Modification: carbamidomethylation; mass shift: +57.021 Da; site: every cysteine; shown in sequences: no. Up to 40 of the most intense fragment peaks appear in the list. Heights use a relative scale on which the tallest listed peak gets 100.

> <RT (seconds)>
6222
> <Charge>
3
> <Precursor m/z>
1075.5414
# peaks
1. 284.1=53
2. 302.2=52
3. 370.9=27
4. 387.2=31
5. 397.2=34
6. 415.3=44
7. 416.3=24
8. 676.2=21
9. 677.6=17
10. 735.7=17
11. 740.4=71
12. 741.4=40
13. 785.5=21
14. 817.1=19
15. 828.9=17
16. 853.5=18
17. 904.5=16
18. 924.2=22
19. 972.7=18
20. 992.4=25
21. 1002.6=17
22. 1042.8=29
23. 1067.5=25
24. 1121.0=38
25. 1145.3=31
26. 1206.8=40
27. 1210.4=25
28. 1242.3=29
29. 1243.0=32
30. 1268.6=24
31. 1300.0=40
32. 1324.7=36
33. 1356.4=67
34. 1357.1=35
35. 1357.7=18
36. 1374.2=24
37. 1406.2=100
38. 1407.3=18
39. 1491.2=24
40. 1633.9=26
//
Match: (+42.01)-TTGIVLDAGDGVTHNVPVYEGYALPHAIM(+15.99)R (confidence 0.35)
Identified fragments: 740.4 (y6); 370.9 (y6 2+); 853.5 (y7); 817.1 (y14 2+); 992.4 (y17 2+); 1042.8 (y18 2+); 1121.0 (y20 2+); 1206.8 (y22 2+); 1242.3 (y23 2+); 828.9 (y23 3+); 1300.0 (y24 2+); 1356.4 (y25 2+); 904.5 (y25 3+); 1491.2 (y28 2+); 302.2 (b3); 415.3 (b4); 1243.0 (b24 2+); 284.1 (b3-H2O); 785.5 (a8); 741.4 (y6 isotope)

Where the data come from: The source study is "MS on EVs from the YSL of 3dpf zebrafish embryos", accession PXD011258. Biological source: Danio rerio. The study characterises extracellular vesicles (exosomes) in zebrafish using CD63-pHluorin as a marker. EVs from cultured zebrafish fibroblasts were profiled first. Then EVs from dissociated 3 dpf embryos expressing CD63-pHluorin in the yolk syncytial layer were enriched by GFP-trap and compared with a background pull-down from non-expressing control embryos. The proteins were cleaved with trypsin. The peptide ions were fragmented by HCD; the mass spectrometer was LTQ Orbitrap. Fragment masses are of low resolution, good to about 0.5 m/z.